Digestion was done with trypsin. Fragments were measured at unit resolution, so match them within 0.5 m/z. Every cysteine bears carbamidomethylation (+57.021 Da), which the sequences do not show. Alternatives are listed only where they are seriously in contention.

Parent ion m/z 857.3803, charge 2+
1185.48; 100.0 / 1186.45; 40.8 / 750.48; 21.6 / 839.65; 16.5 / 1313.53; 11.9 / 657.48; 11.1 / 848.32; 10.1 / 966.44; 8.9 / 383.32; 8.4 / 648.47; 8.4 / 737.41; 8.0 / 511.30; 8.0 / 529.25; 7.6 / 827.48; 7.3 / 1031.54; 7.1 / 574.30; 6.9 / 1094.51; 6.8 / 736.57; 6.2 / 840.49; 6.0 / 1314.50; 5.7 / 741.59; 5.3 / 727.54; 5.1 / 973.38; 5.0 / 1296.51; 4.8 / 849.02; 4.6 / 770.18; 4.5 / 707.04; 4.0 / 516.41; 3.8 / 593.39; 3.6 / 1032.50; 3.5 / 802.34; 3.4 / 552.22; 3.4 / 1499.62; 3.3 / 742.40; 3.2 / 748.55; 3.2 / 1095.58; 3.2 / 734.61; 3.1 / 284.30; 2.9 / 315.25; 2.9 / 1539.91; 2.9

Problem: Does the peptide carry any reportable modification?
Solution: No, none to report.

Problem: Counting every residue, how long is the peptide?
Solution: A total of 15 residues.

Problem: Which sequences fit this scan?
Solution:
1) TISVQPDGNSYDMMR (confident, 99%)

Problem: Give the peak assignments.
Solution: b3-H2O at 284.30, b4-H2O at 383.32, b5-H2O at 511.30, b5 at 529.25, y4 at 552.22, y10^2 at 593.39, y11-H2O^2 at 648.47, y11^2 at 657.48, y12^2 at 707.04, y13^2 at 750.48, y6 at 802.34, parent-H2O^2 at 848.32, y8 at 973.38, y10 at 1185.48, y10+i at 1186.45, y11-NH3 at 1296.51, y11 at 1313.53, y11+i at 1314.50, y13 at 1499.62

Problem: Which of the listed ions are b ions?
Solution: b5.

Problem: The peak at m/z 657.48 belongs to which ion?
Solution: m/z 657.48 is assigned as y11^2, that is, the last 11 residues (QPDGNSYDMMR), charge 2+.